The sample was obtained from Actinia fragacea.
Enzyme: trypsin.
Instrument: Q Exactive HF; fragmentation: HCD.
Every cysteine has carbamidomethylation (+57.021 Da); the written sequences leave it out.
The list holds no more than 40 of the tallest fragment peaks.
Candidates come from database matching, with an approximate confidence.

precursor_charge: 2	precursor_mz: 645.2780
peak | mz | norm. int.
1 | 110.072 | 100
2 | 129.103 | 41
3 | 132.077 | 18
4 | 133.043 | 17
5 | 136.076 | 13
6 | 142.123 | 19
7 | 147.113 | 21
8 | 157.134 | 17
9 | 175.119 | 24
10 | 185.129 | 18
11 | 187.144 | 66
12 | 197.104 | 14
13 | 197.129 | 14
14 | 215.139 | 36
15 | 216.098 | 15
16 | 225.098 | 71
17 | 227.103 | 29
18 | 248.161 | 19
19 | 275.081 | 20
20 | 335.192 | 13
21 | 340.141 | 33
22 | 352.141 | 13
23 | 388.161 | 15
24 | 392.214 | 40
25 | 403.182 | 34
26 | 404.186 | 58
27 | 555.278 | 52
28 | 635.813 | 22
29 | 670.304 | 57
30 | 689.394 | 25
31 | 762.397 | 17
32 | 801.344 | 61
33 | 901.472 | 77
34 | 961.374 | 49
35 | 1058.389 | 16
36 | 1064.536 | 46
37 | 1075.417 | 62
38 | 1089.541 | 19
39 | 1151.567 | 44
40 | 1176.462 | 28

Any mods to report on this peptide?
Yes. Present: deamidation on N6.

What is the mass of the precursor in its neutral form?
1288.541 Da. Working: subtract the proton mass 1.00728 from the m/z, then multiply by 2.

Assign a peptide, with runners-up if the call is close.
LTNCMN(deam)YGSTK (firm, 99%)

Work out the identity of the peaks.
129.103: y1-H2O
133.043: imm(C(cam))
136.076: imm(Y)
147.113: y1
187.144: a2
197.129: b2-H2O
215.139: b2
216.098: int. TN
248.161: y2
275.081: int. NC
335.192: y3
392.214: y4
555.278: y5
670.304: y6
801.344: y7
961.374: y8
1058.389: y9-NH3
1075.417: y9
1176.462: y10

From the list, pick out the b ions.
b2.

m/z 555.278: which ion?
Assignment for m/z 555.278: y5, i.e. the last 5 residues (YGSTK), charge 1+.